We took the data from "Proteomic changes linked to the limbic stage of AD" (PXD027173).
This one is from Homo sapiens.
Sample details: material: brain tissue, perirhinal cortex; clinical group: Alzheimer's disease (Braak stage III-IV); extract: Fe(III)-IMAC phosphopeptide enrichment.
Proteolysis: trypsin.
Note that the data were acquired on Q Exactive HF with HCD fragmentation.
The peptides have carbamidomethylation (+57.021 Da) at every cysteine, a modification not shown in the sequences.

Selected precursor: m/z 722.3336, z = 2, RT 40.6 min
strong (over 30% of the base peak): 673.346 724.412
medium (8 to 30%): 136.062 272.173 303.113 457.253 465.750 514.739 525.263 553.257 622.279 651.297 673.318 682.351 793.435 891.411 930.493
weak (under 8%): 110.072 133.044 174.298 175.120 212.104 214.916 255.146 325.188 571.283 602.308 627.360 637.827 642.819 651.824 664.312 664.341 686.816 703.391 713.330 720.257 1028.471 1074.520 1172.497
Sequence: AACLHS[Phospho]PGLGQPR [firm, 99%]
Precursor error: +2.5 ppm | Matched intensity: 82% | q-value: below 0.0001 | Source protein: Adhesion G protein-coupled receptor A1 (ADGRA1, Q86SQ6) | Location: 341-353 | Taxon: Homo sapiens | Neutral mass: 1442.653 Da | Residues the ladder does not order: G8-L9, G10-Q11
Identified fragments:
175.12: y1
272.17: y2
457.25: y4
627.36: y6
724.41: y7
891.41: y8
1028.47: y9
514.74: y9 2+
571.28: y10 2+
651.30: y11 2+
686.82: y12 2+
303.11: b3
553.26: b5
720.26: b6
1172.50: b11
255.15: y2-NH3
793.44: y8-H3PO4
930.49: y9-H3PO4
465.75: y9-H3PO4 2+
602.31: y11-H3PO4 2+
637.83: y12-H3PO4 2+
622.28: b6-H3PO4
1074.52: b11-H3PO4
525.26: a5
673.35: parent-H3PO4 2+
713.33: parent-H2O 2+
325.19: int(PGLG)
110.07: immonium H
133.04: immonium C(cam)